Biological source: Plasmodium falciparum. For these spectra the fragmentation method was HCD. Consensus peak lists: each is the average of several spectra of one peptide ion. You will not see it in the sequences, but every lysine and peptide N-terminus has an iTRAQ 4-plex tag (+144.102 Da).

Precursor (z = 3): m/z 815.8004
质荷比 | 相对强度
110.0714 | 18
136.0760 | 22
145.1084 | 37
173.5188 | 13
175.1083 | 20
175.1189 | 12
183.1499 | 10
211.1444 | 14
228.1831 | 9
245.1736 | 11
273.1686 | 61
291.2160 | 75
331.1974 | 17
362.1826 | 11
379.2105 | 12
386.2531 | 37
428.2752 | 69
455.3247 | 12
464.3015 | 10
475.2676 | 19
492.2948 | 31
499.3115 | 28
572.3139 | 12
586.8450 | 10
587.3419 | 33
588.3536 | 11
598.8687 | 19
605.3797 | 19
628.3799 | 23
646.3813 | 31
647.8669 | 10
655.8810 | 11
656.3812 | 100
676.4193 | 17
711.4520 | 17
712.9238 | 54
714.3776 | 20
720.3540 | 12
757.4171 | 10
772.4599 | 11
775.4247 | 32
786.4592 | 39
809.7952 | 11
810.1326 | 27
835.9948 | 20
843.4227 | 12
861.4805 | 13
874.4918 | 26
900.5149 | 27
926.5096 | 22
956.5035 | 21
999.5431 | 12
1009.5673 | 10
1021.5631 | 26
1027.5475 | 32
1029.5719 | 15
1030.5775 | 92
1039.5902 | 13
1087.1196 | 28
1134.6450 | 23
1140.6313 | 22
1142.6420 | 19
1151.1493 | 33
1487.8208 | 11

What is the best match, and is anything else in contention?
QLPLQKAEDLFVEFAHK
How sure: 99%

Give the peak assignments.
291.2160 -> y(1), 428.2752 -> y(2), 499.3115 -> y(3), 646.3813 -> y(4), 775.4247 -> y(5), 874.4918 -> y(6), 1021.5631 -> y(7), 1134.6450 -> y(8), 861.4805 -> y(12)++, 1030.5775 -> y(15)++, 1087.1196 -> y(16)++, 273.1686 -> b(1), 386.2531 -> b(2), 598.8687 -> b(8)++, 656.3812 -> b(9)++, 712.9238 -> b(10)++, 786.4592 -> b(11)++, 835.9948 -> b(12)++, 900.5149 -> b(13)++, 1009.5673 -> b(15)++, 628.3799 -> y(4)-H2O, 757.4171 -> y(5)-H2O, 379.2105 -> y(5)-H2O++, 647.8669 -> b(9)-NH3++, 245.1736 -> a(1), 809.7952 -> prec-H2O+++, 810.1326 -> prec-NH3+++, 183.1499 -> internal LP-CO, 211.1444 -> internal LP, 110.0714 -> imm(H), 145.1084 -> cleaved tag